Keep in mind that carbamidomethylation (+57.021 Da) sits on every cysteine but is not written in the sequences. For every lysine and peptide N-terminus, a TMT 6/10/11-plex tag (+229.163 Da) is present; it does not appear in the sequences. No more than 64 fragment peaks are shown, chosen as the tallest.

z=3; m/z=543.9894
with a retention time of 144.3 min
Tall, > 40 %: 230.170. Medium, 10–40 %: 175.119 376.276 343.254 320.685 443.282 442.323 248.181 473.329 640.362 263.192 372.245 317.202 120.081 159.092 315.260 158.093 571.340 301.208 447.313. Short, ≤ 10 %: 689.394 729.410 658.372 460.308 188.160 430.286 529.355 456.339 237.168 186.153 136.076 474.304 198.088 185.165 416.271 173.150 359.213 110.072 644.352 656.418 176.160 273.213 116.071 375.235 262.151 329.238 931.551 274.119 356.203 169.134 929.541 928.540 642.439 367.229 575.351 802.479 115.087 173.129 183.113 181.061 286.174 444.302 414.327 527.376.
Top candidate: AAAQSAVINTVLSR 0.99
Modified residues: only the fixed ones | Formula: C67[13C]4H125N20[15N]O22 | Calculated mass: 1628.9413 Da | Matched intensity: 41% | Cleavages seen: 13 of 13 | Organism: Emiliania huxleyi
Matched peaks:
175.119  y1
262.151  y2
375.235  y3
474.304  y4
575.351  y5
689.394  y6
802.479  y7
301.208  b1
372.245  b2
443.282  b3
571.340  b4
658.372  b5
729.410  b6
158.093  y1-NH3
640.362  b5-H2O
273.213  a1
230.170  intact tag

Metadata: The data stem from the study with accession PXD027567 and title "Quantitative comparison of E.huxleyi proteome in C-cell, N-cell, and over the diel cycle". The sample originates from Emiliania huxleyi. Peptides were generated by digestion with trypsin. How were the spectra acquired? On Q Exactive HF, using HCD.